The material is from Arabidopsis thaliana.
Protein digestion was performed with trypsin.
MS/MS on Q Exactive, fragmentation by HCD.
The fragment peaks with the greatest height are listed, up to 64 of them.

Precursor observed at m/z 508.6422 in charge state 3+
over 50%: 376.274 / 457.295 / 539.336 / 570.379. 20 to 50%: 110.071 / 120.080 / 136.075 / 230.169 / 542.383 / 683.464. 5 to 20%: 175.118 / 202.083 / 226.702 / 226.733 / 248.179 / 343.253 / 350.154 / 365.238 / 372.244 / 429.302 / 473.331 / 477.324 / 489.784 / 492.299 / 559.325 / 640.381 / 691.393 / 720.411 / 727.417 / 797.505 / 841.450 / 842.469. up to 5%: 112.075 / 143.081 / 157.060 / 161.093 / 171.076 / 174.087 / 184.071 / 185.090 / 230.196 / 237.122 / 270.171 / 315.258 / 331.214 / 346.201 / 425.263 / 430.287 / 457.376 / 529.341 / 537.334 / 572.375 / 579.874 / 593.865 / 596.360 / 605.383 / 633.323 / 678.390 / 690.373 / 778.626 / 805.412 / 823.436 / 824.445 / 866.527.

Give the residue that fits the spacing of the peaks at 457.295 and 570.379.
Observed difference: 113.084. Matching residue: leucine or isoleucine (L/I). Residue mass: 113.084.

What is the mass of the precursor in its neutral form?
1522.905 Da [(m/z − 1.00728) × 3].

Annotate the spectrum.
376.274 y1 | 539.336 y2 | 270.171 y2²⁺ | 640.381 y3 | 727.417 y4 | 841.450 y5 | 343.253 b1 | 457.295 b2 | 570.379 b3 | 683.464 b4 | 797.505 b5 | 823.436 y5-H2O | 866.527 b6-H2O | 315.258 a1 | 429.302 a2 | 542.383 a3 | 174.087 internal-NS-CO | 184.071 internal-NS-H2O | 202.083 internal-NS | 136.075 Imm-Y | 230.169 cleaved tag

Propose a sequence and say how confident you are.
{"(+229.16)-LNLINSTYK(+229.16)": "almost certain"}

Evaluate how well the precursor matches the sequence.
The computed m/z is 508.6448; the error is therefore -5.0 ppm.

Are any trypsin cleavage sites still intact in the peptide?
None were missed.

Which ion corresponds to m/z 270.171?
The peak at m/z 270.171 is the ion y2²⁺, which here means the last 2 residues (YK), charge 2+.